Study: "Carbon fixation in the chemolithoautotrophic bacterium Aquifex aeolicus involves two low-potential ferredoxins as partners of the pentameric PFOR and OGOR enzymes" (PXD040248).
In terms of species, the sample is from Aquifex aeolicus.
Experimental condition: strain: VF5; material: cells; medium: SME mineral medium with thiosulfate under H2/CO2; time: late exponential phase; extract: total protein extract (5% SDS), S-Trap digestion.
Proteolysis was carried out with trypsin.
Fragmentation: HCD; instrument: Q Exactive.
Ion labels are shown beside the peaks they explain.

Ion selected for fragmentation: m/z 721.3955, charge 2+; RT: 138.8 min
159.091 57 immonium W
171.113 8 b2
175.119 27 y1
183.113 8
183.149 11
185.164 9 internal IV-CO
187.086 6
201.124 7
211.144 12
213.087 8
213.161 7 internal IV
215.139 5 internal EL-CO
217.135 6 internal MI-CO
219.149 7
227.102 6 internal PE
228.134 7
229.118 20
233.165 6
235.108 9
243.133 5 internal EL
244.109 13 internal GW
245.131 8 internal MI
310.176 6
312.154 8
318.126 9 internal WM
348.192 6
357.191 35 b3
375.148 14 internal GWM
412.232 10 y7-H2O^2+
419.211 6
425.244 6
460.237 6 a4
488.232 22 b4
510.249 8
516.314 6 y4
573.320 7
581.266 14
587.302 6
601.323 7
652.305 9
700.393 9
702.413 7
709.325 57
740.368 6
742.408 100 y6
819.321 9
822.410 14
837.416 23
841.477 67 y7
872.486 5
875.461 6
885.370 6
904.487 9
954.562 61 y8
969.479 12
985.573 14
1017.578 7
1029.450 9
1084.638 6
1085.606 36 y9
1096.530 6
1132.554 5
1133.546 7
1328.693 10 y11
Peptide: IGWMIVPEELVR
Confidence in the match: 99%
PTMs: none | Elemental formula: C67H108N16O17S | Calculated monoisotopic mass: 1440.7799 Da | Mass error: -2.4 ppm | From protein: Aminotransferase (AspC family) (aspC3, O66737) | Protein positions: 231-242 | Organism: Aquifex aeolicus | Measured neutral mass: 1440.776 Da
Likely co-fragmented peptide: GLGMVLENIDLIR, 2+, precursor 721.91. Ions: 228.134 -> b3 | 872.486 -> y7 | 985.573 -> y8 | 1084.638 -> y9